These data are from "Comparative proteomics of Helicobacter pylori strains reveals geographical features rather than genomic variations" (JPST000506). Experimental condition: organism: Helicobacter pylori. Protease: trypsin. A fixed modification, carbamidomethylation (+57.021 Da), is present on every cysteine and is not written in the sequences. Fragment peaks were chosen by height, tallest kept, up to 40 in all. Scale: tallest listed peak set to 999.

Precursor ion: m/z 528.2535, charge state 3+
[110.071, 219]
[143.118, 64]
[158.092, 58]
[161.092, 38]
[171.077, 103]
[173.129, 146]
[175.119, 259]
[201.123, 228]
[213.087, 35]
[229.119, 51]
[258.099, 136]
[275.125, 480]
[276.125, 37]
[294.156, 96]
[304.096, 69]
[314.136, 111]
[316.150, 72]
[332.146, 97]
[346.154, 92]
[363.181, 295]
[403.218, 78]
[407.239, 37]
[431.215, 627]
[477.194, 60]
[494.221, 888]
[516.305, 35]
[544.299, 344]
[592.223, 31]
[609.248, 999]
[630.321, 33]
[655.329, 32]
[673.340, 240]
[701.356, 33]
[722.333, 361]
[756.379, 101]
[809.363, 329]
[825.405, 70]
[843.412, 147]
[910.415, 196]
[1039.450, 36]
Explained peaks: y1 +R (175.119); y3 +GM (363.181); y4 +M (494.221); y5 +D (609.248); y6 +L (722.333); y7 +S (809.363); y8 +T (910.415); y9 +E (1039.450); b2 +HH (275.125); b3 +G (332.146); b4 +V (431.215); b5 +I (544.299); b6 +E (673.340); y1-NH3 (158.092); y3-NH3 (346.154); y4-NH3 (477.194); y5-NH3 (592.223); b3-H2O (314.136); b6-H2O (655.329); b7-H2O (756.379); b8-H2O (843.412); a4 (403.218); a5 (516.305); int SL-CO (173.129); int SL (201.123); int LD (229.119); int HGV (294.156); int DMG (304.096); int SLD (316.150); int HGVI (407.239); Imm-H (110.071)
Proposed sequence: HHGVIETSLDMGMR
Certainty: 99%
Modifications: none | Elemental formula: C65H107N21O21S2 | Theoretical neutral mass: 1581.7392 Da | Precursor error: -0.3 ppm | Bond coverage: 11 of 13 | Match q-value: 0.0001 | Taxon: Helicobacter pylori | Observed mass: 1581.739 Da